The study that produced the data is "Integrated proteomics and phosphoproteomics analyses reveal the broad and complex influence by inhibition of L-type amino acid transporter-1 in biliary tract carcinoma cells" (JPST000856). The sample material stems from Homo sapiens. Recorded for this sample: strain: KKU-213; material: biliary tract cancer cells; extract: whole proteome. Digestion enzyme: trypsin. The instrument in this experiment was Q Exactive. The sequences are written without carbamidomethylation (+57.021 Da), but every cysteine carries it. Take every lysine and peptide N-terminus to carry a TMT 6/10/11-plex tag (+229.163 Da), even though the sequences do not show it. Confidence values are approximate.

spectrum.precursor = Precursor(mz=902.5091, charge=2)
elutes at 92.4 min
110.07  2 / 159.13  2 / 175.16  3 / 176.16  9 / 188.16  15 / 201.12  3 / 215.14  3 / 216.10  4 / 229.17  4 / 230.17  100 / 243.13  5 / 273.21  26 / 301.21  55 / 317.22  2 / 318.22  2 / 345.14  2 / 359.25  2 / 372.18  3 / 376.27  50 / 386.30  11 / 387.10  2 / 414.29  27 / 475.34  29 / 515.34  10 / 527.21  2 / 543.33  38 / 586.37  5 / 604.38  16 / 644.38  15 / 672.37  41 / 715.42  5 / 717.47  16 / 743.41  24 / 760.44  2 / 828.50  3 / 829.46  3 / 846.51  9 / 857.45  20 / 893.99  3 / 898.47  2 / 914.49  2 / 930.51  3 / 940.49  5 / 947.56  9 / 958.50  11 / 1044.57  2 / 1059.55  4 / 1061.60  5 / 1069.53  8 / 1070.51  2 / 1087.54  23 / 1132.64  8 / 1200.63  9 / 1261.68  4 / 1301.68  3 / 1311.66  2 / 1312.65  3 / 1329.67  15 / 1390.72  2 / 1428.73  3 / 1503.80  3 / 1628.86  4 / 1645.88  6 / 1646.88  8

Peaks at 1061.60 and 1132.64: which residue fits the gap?
Between the peaks lies a gap of 71.04, matching alanine (A), for which the residue mass is 71.04.

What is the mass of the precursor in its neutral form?
Applying (m/z − 1.00728) × 2 yields 1803.004 Da.

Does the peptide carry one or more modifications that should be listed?
No, none to report.

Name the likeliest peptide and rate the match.
ALEEANTELEVK
Estimated probability: 99%
Alternatives: none close

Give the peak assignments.
whole tag	230.17
b1	301.21
y1	376.27
b4	672.37
b3	543.33
y2	475.34
b2	414.29
a1	273.21
b5	743.41
b8	1087.54
b6	857.45
y3	604.38
y4	717.47
a4	644.38
b10	1329.67
a2	386.30
b7	958.50
a3	515.34
b9	1200.63
y6	947.56
y5	846.51
b8-H2O	1069.53
y8	1132.64
a5	715.42
y3-H2O	586.37
internal LE	243.13
y7	1061.60
b7-H2O	940.49
a8	1059.55
y9	1261.68
internal NT	216.10
y11	1503.80
a7	930.51
a6	829.46
b11	1428.73
y5-H2O	828.50
b10-NH3	1312.65
a10	1301.68
internal LEE	372.18
internal LE-CO	215.14
precursor-NH3++	893.99
y1-NH3	359.25
b8-NH3	1070.51
y7-NH3	1044.57
internal NTE	345.14
y10	1390.72
b10-H2O	1311.66

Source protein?
Keratin, type I cytoskeletal 17 (KRT17, Q04695), residues 104 to 115.

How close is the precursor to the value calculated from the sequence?
m/z calculated: 902.5088. Resulting error: +0.3 ppm.

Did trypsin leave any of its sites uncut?
No.